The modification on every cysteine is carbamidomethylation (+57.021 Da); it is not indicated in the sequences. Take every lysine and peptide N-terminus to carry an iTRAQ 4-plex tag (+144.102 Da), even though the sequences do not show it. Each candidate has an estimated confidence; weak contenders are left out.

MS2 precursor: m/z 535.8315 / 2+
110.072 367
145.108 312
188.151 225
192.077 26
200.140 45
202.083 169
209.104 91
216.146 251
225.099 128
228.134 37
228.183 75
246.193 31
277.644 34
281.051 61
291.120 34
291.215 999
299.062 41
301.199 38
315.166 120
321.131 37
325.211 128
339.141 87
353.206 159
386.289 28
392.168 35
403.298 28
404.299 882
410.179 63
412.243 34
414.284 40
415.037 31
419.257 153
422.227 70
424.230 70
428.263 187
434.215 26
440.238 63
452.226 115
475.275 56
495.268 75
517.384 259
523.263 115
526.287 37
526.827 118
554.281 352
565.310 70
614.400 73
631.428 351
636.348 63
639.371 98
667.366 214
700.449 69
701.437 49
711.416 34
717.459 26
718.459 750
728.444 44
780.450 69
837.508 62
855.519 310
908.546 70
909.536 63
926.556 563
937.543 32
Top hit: AHSNILK (prob. 99%)
PTMs: only the fixed ones
Elemental formula: C42[13C]6H83N13[15N]2O12
Mass error: -0.3 ppm
Cleavages seen: 6 of 6
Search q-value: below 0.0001
From protein: MICOS complex subunit Mic60 (Immt, Q8CAQ8)
Protein positions: 250-256
Measured neutral mass: 1069.648 Da
Fragment ions:
  110.07 imm. H
  145.11 intact tag
  188.15 a(1)
  200.14 int NI-CO
  202.08 int SN
  216.15 b(1)
  225.10 int HS
  228.13 int NI
  277.64 b(4)²⁺
  291.22 y(1)
  315.17 int SNI
  321.13 int HSN-H2O
  325.21 a(2)
  339.14 int HSN
  353.21 b(2)
  386.29 y(2)-H2O
  404.30 y(2)
  412.24 a(3)
  419.26 y(6)-H2O²⁺
  422.23 b(3)-H2O
  428.26 y(6)²⁺
  440.24 b(3)
  452.23 int HSNI
  517.38 y(3)
  526.29 a(4)
  526.83 prec-H2O²⁺
  554.28 b(4)
  614.40 y(4)-NH3
  631.43 y(4)
  639.37 a(5)
  667.37 b(5)
  700.45 y(5)-H2O
  701.44 y(5)-NH3
  718.46 y(5)
  780.45 b(6)
  837.51 y(6)-H2O
  855.52 y(6)

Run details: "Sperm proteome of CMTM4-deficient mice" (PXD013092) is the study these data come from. Sample origin: Mus musculus. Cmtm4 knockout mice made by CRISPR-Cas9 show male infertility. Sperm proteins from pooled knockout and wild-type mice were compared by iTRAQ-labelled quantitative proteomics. Sample conditions: material: sperm; itraq mix: Cmtm4 knockout and wild type. Proteolytic enzyme: trypsin. Run on Q Exactive.